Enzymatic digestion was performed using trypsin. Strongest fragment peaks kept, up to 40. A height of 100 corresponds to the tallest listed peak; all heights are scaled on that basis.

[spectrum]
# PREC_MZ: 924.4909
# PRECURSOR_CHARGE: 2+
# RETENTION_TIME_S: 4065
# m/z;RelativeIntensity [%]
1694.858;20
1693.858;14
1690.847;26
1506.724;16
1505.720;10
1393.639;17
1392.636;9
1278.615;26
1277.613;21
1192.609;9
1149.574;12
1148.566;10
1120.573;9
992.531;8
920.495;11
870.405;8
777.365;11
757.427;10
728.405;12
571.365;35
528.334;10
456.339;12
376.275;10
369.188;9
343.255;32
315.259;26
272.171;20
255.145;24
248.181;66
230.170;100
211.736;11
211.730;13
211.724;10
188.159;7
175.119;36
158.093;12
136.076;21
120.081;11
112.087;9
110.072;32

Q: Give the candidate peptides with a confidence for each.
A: (tmt)-LLDEGYAEAITGNPR
P(correct): 99%

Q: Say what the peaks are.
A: 112.087 = imm(R-NH3); 136.076 = imm(Y); 158.093 = y1-NH3; 175.119 = y1; 230.170 = tag ion; 255.145 = y2-NH3; 272.171 = y2; 315.259 = a1; 343.255 = b1; 369.188 = y3-NH3; 456.339 = b2; 571.365 = b3; 728.405 = y7; 757.427 = b5; 920.495 = b6; 1120.573 = b8; 1148.566 = y11; 1149.574 = y11 13C; 1277.613 = y12; 1278.615 = y12 13C; 1392.636 = y13; 1505.720 = y14; 1506.724 = y14 13C

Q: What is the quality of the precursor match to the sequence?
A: Against the calculated m/z of 924.4887, the error is +2.4 ppm.

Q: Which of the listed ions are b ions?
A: b1, b2, b3, b5, b6 and b8.

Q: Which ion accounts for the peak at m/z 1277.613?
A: For m/z 1277.613, the assignment is y12: the last 12 residues (EGYAEAITGNPR), charge 1+.

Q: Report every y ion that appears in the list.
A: y1, y2, y7, y11, y12, y13 and y14.